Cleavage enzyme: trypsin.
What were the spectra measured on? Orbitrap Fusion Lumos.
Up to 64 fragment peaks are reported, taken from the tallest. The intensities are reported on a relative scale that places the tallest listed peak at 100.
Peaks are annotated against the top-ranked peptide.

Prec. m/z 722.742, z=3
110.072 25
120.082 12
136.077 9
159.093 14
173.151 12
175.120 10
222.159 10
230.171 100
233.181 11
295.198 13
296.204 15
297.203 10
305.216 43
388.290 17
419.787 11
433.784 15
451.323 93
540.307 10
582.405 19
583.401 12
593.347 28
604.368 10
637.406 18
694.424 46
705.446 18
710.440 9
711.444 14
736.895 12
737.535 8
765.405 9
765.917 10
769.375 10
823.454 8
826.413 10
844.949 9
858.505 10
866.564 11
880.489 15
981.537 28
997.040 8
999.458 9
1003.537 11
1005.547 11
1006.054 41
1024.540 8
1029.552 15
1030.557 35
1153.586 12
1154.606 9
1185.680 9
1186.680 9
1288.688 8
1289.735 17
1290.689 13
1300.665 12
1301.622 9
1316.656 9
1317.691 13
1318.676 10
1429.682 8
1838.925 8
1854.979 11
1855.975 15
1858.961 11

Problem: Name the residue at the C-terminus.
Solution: It is lysine (K).

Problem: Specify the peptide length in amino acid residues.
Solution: 11 residues long.

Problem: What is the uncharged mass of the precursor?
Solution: Taking the proton mass 1.00728 off the m/z and then multiplying by 3 gives 2165.204 Da.

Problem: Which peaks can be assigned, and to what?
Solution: 451.323 is y1 +K(+304.21), 637.406 is y2 +W, 694.424 is y3 +G, 880.489 is y5 +GE, 981.537 is y6 +T, 1153.586 is y8 +GD, 1300.665 is y9 +F, 1429.682 is y10 +E, 866.564 is b2 +(+304.21)-K(+304.21)E, 433.784 is b2^2, 1185.680 is b5 +FGD, 593.347 is b5^2, 736.895 is b8^2 +TGE, 765.405 is b9^2 +G, 120.082 is imm. F, 159.093 is imm. W, 305.216 is intact tag, 1186.680 is b5 M+1

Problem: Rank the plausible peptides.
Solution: (+304.21)-K(+304.21)EFGDTGEGWK(+304.21) [secure]

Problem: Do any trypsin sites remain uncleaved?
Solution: 1 left uncut: after K1.

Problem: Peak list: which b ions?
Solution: b2, b5, b8 and b9.